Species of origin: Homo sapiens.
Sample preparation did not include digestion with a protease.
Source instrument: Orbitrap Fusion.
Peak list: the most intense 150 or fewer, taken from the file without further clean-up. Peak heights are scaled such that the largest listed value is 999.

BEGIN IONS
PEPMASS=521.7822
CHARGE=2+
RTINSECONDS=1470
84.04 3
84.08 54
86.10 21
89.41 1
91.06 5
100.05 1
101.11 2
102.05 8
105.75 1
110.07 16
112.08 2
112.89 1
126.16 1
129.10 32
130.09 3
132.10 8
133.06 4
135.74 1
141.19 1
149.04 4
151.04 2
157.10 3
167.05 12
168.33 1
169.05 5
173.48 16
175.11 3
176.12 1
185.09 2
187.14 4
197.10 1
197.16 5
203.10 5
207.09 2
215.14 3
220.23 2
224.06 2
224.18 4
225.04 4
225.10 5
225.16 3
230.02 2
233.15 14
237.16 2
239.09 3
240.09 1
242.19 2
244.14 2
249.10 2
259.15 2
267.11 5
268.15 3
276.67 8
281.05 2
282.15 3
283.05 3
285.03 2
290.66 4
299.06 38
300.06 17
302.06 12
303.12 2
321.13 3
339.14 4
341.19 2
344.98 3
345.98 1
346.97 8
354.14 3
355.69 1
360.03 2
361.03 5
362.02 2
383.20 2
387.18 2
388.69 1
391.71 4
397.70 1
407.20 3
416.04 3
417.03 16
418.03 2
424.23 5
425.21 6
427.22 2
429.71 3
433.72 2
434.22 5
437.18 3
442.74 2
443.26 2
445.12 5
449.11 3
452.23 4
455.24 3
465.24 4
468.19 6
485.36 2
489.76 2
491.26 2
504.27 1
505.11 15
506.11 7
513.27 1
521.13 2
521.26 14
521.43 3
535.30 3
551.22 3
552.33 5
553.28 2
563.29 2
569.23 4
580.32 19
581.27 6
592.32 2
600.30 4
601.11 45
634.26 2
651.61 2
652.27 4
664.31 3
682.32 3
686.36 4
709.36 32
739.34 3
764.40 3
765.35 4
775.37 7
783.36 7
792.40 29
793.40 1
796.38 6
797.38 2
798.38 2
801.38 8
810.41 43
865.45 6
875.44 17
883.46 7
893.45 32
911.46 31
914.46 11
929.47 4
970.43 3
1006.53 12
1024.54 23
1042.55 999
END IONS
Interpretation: KLNSHETTI
ID confidence: 99%
Modifications: none
Chemical formula: C44H75N13O16
Calculated mass: 1041.5455 Da
Precursor mass error: +4.2 ppm
Explained intensity: 70%
Backbone bonds with an ion: 7 of 8
From protein: Myomegalin (PDE4DIP, Q5VU43)
Protein's organism: Homo sapiens
Precursor neutral mass: 1041.550 Da
Order not fixed by the main ion series: N3-S4
Matched peaks: 132.10 is y1, 233.15 is y2, 600.30 is y5, 801.38 is y7, 914.46 is y8, 242.19 is b2, 443.26 is b4, 580.32 is b5, 290.66 is b5++, 709.36 is b6, 810.41 is b7, 911.46 is b8, 215.14 is y2-H2O, 783.36 is y7-H2O, 224.18 is b2-H2O, 225.16 is b2-NH3, 563.29 is b5-NH3, 282.15 is b5-NH3++, 792.40 is b7-H2O, 893.45 is b8-H2O, 101.11 is a1, 552.33 is a5, 883.46 is a8, 513.27 is precursor-NH3++, 1042.55 is precursor, 84.04 is imm E-H2O, 84.08 is imm K-NH3, 86.10 is imm L/I, 102.05 is imm E, 110.07 is imm H, 793.40 is b7-H2O M+1